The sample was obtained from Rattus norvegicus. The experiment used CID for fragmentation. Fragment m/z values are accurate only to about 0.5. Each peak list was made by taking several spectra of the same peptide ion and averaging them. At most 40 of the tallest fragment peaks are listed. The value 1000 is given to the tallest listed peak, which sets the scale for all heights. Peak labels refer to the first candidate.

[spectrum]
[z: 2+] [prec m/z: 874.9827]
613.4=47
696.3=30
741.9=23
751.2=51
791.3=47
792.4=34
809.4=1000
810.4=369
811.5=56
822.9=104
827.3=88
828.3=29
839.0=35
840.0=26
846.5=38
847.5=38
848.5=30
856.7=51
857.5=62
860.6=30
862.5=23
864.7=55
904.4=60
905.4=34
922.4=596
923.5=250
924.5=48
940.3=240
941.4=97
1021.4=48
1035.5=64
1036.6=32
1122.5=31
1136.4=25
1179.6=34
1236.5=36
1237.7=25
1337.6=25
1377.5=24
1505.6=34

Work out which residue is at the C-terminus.
Lysine, K.

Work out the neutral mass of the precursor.
1747.951 Da, obtained as 2 × (m/z − 1.00728).

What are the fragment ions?
809.4 = y7; 922.4 = y8 +I; 1035.5 = y9 +L; 1122.5 = y10 +S; 1179.6 = y11 +G; 1236.5 = y12 +G; 1337.6 = y13 +T; 827.3 = b8; 940.3 = b9 +I; 1136.4 = b11 +PV; 1377.5 = b13 +LQ; 1505.6 = b14 +Q; 791.3 = y7-H2O; 904.4 = y8-H2O; 696.3 = b7-H2O; 810.4 = y7 13C; 828.3 = b8 13C; 923.5 = y8 13C; 941.4 = b9 13C; 1036.6 = y9 13C; 1237.7 = y12 13C

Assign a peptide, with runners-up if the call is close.
TFYTGGSLIPVLQQPK
Posterior probability: 0.99
Close rivals: n/a

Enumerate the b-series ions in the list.
b8, b9, b11, b13 and b14.